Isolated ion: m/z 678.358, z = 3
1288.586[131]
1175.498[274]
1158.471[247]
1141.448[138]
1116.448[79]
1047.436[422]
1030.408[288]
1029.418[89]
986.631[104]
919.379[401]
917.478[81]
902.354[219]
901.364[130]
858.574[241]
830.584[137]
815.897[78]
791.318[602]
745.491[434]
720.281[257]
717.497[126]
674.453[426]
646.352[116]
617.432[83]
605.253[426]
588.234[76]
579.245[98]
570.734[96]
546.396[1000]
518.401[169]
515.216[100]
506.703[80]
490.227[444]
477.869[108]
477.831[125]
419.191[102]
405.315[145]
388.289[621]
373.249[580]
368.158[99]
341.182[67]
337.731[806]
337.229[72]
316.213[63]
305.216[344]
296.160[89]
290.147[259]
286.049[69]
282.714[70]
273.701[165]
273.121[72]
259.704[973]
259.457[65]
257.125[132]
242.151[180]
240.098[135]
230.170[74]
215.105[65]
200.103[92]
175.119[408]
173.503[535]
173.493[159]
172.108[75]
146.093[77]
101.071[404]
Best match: K[TMTpro]IQALQQQADDAEDR - fair / [TMTpro]-KIQALQQQADDAEDR - speculative
The fragments leave the site open.
Organism: Mus musculus
Observed mass: 2032.052 Da
Marked peaks for the first candidate: Q immonium (101.071) | int. QA-CO (172.108) | y1 (175.119) | int. QA (200.103) | int. IQ (242.151) | int. QQ (257.125) | y2-NH3 (273.121) | b2^2+ (273.701) | y2 (290.147) | tag ion (305.216) | b3^2+ (337.731) | b4^2+ (373.249) | a1 (405.315) | y3 (419.191) | y4 (490.227) | y9-H2O^2+ (515.216) | a2 (518.401) | b2 (546.396) | y10-H2O^2+ (579.245) | y5 (605.253) | b3 (674.453) | a4 (717.497) | y6 (720.281) | b4 (745.491) | y7 (791.318) | a5 (830.584) | b5 (858.574) | y8-H2O (901.364) | y8-NH3 (902.354) | y8 (919.379) | b6 (986.631) | y9-H2O (1029.418) | y9-NH3 (1030.408) | y9 (1047.436) | y10-NH3 (1158.471) | y10 (1175.498) | y11 (1288.586)

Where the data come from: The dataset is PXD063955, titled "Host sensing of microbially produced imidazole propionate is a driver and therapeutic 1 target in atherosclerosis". The sample is from Mus musculus. Enzyme used for proteolysis: trypsin. Recorded with HCD fragmentation (instrument: Orbitrap Fusion).